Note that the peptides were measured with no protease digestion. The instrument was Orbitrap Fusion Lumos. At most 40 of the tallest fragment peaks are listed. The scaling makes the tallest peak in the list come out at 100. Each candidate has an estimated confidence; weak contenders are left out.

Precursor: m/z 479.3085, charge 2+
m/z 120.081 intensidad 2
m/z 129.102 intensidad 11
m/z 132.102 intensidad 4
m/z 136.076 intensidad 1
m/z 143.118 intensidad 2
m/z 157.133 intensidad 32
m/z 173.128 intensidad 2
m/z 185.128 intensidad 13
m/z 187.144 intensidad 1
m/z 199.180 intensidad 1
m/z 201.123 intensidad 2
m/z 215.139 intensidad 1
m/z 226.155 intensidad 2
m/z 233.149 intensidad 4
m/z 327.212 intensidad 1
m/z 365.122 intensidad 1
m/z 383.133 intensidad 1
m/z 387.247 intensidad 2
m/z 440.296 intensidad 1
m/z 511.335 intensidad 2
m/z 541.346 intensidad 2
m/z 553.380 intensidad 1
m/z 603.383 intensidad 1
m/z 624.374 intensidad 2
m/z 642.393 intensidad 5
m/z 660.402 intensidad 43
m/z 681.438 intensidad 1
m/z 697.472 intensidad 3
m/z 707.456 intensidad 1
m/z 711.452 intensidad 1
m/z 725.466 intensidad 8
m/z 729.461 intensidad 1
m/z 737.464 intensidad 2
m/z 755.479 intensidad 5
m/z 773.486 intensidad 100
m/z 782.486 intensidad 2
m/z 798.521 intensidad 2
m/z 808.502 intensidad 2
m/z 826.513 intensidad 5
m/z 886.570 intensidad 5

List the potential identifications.
ALLGRLTTL (99%)

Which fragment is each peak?
y1 (132.102), a2 (157.133), b2 (185.128), y2-H2O (215.139), y2 (233.149), int. LGR (327.212), y7^2+ (387.247), int. LLGR (440.296), b5 (511.335), y5 (603.383), y6-H2O (642.393), y6 (660.402), a7 (697.472), b7-H2O (707.456), b7 (725.466), y7-H2O (755.479), y7 (773.486), a8 (798.521), b8-H2O (808.502), b8 (826.513), y8 (886.570)

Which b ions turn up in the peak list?
b2, b5, b7 and b8.